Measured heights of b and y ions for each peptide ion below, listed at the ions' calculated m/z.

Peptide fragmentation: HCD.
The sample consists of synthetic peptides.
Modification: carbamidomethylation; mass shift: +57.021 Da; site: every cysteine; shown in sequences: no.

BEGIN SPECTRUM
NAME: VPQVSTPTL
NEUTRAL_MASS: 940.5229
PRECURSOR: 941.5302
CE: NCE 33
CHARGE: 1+
197.128 : 10 <b2>
233.150 : 6 <y2>
325.187 : 100 <b3>
330.202 : 34 <y3>
424.255 : 39 <b4>
431.250 : 7 <y4>
511.287 : 11 <b5>
612.335 : 7 <b6>
810.436 : 1 <b8>
842.462 : 5 <y8>
END SPECTRUM

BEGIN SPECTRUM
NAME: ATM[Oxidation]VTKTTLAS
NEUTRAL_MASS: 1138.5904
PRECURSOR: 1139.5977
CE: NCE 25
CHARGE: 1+
320.127 : 21 <b3>
419.196 : 22 <b4>
520.244 : 37 <b5>
620.361 : 19 <y6>
648.339 : 19 <b6>
721.409 : 21 <y7>
749.386 : 42 <b7>
820.477 : 8 <y8>
850.434 : 39 <b8>
963.518 : 87 <b9>
1034.555 : 100 <b10>
END SPECTRUM

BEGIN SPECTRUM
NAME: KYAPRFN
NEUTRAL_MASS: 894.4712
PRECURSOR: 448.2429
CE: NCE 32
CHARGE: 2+
133.061 : 2 <y1>
292.166 : 5 <b2>
363.203 : 4 <b3>
533.283 : 32 <y4>
604.320 : 80 <y5>
767.383 : 100 <y6>
END SPECTRUM

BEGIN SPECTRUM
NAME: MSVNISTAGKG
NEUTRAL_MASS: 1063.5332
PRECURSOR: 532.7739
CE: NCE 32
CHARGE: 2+
204.134 : 11 <y2>
219.080 : 55 <b2>
261.156 : 23 <y3>
318.148 : 8 <b3>
332.193 : 21 <y4>
423.738 : 2 <y9^2>
432.191 : 21 <b4>
433.241 : 25 <y5>
520.273 : 100 <y6>
545.275 : 7 <b5>
633.357 : 43 <y7>
747.400 : 95 <y8>
846.468 : 48 <y9>
933.500 : 71 <y10>
END SPECTRUM

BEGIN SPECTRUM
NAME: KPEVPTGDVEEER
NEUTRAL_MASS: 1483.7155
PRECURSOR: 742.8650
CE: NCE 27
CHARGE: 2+
175.119 : 4 <y1>
226.155 : 17 <b2>
304.162 : 11 <y2>
355.198 : 6 <b3>
433.204 : 1 <y3>
454.266 : 46 <b4>
516.236 : 4 <y9^2>
565.770 : 4 <y10^2>
661.315 : 12 <y5>
678.818 : 28 <y12^2>
824.415 : 6 <b8>
833.364 : 3 <y7>
934.411 : 4 <y8>
1031.464 : 100 <y9>
1052.526 : 1 <b10>
1130.532 : 12 <y10>
1181.568 : 9 <b11>
1259.575 : 13 <y11>
1310.611 : 2 <b12>
1356.628 : 11 <y12>
END SPECTRUM

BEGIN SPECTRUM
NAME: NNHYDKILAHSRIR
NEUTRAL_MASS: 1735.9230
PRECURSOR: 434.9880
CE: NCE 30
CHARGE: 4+
175.119 : 15 <y1>
229.093 : 1 <b2>
284.844 : 3 <y7^3>
288.203 : 2 <y2>
322.538 : 3 <y8^3>
334.701 : 5 <y5^2>
365.237 : 3 <y9^3>
366.152 : 5 <b3>
370.220 : 34 <y6^2>
403.579 : 1 <y10^3>
426.762 : 100 <y7^2>
457.933 : 4 <y11^3>
483.304 : 33 <y8^2>
503.620 : 15 <y12^3>
529.215 : 2 <b4>
531.336 : 3 <y4>
541.634 : 6 <y13^3>
547.351 : 6 <y9^2>
604.865 : 6 <y10^2>
644.242 : 4 <b5>
686.396 : 6 <y11^2>
772.337 : 3 <b6>
END SPECTRUM

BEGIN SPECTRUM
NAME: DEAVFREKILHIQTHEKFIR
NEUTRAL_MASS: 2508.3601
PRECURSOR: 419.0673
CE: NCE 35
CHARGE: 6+
175.119 : 97 <y1>
218.139 : 6 <y3^2>
245.077 : 35 <b2>
282.187 : 12 <y4^2>
288.203 : 53 <y2>
316.114 : 3 <b3>
346.708 : 7 <y5^2>
391.224 : 8 <y9^3>
415.238 : 34 <y6^2>
435.271 : 100 <y3>
436.911 : 65 <y10^3>
465.761 : 28 <y7^2>
474.605 : 14 <y11^3>
512.300 : 33 <y12^3>
527.291 : 8 <b13^3>
529.791 : 23 <y8^2>
554.998 : 6 <y13^3>
563.366 : 49 <y4>
586.333 : 51 <y9^2>
654.862 : 35 <y10^2>
692.409 : 33 <y5>
699.069 : 3 <y16^3>
711.404 : 8 <y11^2>
767.946 : 3 <y12^2>
829.468 : 8 <y6>
930.516 : 7 <y7>
1058.574 : 8 <y8>
END SPECTRUM

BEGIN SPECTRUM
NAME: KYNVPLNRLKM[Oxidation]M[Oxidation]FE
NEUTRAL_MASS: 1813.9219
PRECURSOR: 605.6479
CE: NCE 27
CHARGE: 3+
136.074 : 10 <Y immonium>
148.060 : 19 <y1>
292.166 : 14 <b2>
295.129 : 14 <y2>
406.208 : 4 <b3>
442.164 : 6 <y3>
493.283 : 6 <b8^2>
505.277 : 14 <b4>
549.825 : 4 <b9^2>
589.200 : 10 <y4>
613.872 : 17 <b10^2>
655.833 : 87 <y10^2>
687.390 : 6 <b11^2>
705.368 : 23 <y11^2>
760.907 : 7 <b12^2>
762.389 : 83 <y12^2>
834.442 : 4 <b13^2>
843.921 : 100 <y13^2>
1098.642 : 3 <b9>
1310.660 : 7 <y10>
END SPECTRUM

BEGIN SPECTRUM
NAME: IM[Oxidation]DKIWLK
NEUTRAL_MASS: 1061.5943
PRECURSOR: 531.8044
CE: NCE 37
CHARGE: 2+
147.113 : 100 <y1>
260.197 : 49 <y2>
261.127 : 26 <b2>
344.231 : 4 <y5^2>
376.154 : 16 <b3>
401.745 : 5 <y6^2>
402.210 : 5 <b6^2>
446.276 : 74 <y3>
458.752 : 3 <b7^2>
475.262 : 51 <y7^2>
504.249 : 38 <b4>
559.360 : 38 <y4>
617.333 : 24 <b5>
687.455 : 27 <y5>
802.482 : 63 <y6>
916.496 : 4 <b7>
949.518 : 25 <y7>
END SPECTRUM

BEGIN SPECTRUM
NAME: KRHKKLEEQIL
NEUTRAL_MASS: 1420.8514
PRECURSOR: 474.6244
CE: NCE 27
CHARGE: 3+
132.102 : 20 <y1>
245.186 : 5 <y2>
422.262 : 2 <b3>
460.793 : 2 <b7^2>
525.314 : 4 <b8^2>
550.357 : 2 <b4>
589.344 : 100 <b9^2>
645.886 : 84 <b10^2>
END SPECTRUM